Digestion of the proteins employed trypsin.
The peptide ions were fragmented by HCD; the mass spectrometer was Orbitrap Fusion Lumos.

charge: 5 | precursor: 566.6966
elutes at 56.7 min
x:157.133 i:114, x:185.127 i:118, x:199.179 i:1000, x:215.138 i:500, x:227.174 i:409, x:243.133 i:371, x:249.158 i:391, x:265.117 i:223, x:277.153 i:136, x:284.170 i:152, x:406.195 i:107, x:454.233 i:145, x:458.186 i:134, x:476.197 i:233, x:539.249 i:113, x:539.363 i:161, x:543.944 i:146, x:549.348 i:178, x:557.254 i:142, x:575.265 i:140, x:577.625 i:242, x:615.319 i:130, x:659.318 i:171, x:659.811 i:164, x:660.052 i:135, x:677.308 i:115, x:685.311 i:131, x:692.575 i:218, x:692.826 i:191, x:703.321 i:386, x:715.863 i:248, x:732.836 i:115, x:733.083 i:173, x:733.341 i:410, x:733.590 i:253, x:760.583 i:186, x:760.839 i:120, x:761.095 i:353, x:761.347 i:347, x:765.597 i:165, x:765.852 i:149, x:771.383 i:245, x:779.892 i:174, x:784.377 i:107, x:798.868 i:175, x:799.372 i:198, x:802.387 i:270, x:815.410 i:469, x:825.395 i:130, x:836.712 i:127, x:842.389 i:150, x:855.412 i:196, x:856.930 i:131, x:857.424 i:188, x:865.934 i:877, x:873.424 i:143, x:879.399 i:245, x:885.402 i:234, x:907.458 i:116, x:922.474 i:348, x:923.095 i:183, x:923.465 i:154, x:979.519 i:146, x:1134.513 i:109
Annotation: y2 (284.170), y7 (825.395), y11 2+ (659.318), y12 2+ (715.863), y13 2+ (779.892), y14 2+ (815.410), y14 3+ (543.944), y15 2+ (865.934), y15 3+ (577.625), y16 2+ (922.474), y16 3+ (615.319), b5 (476.197), b6 (575.265), b7 (703.321), b8 (802.387), b9 (873.424), y13-NH3 2+ (771.383), y15-H2O 2+ (856.930), y15-NH3 2+ (857.424), b5-H2O (458.186), b6-H2O (557.254), b7-H2O (685.311), b8-H2O (784.377), b9-H2O (855.412)
Top candidate: TGSTEVQVALLTAQINHLQGHFAEHK (99%)
Calculated monoisotopic mass: 2828.4569 Da
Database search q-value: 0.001
Specificity: one end was not made by the enzyme
Order not shown by the fragments: T1-E5, N16-Q19, G20-E24, H25-K26